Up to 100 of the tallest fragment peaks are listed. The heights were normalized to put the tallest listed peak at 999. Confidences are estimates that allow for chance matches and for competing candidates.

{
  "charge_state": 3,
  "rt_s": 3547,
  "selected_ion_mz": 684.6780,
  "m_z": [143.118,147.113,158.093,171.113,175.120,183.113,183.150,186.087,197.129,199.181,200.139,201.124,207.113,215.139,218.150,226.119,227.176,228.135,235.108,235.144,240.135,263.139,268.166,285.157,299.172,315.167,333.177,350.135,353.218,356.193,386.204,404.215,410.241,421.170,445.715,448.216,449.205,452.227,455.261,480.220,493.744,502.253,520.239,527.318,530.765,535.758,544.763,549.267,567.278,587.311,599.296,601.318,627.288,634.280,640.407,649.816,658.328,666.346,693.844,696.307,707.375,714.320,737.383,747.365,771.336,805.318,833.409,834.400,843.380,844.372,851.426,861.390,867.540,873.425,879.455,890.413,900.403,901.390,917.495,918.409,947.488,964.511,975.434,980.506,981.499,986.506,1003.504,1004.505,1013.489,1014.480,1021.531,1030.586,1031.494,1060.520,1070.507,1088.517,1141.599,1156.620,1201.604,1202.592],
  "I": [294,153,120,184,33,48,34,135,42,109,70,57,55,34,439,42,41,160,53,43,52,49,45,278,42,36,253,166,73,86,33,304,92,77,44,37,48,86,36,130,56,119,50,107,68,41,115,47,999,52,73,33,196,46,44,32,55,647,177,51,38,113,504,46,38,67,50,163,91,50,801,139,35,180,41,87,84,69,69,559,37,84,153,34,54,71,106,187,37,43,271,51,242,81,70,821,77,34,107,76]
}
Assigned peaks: 147.11 = y1 +K; 218.15 = y2 +A; 333.18 = y3 +D; 404.22 = y4 +A; 567.28 = y5 +Y; 666.35 = y6 +V; 737.38 = y7 +A; 851.43 = y8 +N; 964.51 = y9 +L; 1021.53 = y10 +G; 228.14 = b2 +LN; 480.22 = b4 +DH; 627.29 = b5 +F; 714.32 = b6 +S; 861.39 = b7 +F; 918.41 = b8 +G; 1031.49 = b9 +L; 1088.52 = b10 +G; 544.76 = b10^2; 1201.60 = b11 +L; 658.33 = b12^2 +N; 693.84 = b13^2 +A; 201.12 = y2-NH3; 386.20 = y4-H2O; 549.27 = y5-H2O; 833.41 = y8-H2O; 834.40 = y8-NH3; 947.49 = y9-NH3; 1004.51 = y10-NH3; 587.31 = y12-H2O^2; 696.31 = b6-H2O; 843.38 = b7-H2O; 900.40 = b8-H2O; 901.39 = b8-NH3; 1013.49 = b9-H2O; 1070.51 = b10-H2O; 535.76 = b10-H2O^2; 649.82 = b12-NH3^2; 200.14 = a2; 315.17 = a3; 452.23 = a4; 599.30 = a5; 890.41 = a8; 1003.50 = a9; 1060.52 = a10; 143.12 = internal GL-CO; 158.09 = internal NA-CO; 171.11 = internal GL; 186.09 = internal NA; 207.11 = internal FS-CO; 235.11 = internal FS; 235.14 = internal VY-CO; 263.14 = internal VY; 285.16 = internal GLN; 299.17 = internal LNA; 350.14 = internal YAD; 356.19 = internal GLNA; 421.17 = internal YADA; 448.22 = internal NAVY; 449.21 = internal VYAD; 844.37 = b7-H2O iso1; 1014.48 = b9-H2O iso1; 1202.59 = b11 iso1
Leading candidate: LNDHFSFGLGLNAVYADAK
How sure: very high, 99%
Modifications: none | Bond coverage: 16 of 18 | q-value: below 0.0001 | Protein match: Long-chain fatty acid transport protein (fadL, A0A6L9JTP2) | Organism: Photorhabdus laumondii | Residues the ladder does not order: L1-N2, D3-H4

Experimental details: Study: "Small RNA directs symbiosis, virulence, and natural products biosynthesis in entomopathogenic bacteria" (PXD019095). The sample material stems from Photorhabdus laumondii. Enzymatic digestion was performed using trypsin. Spectra from Q Exactive.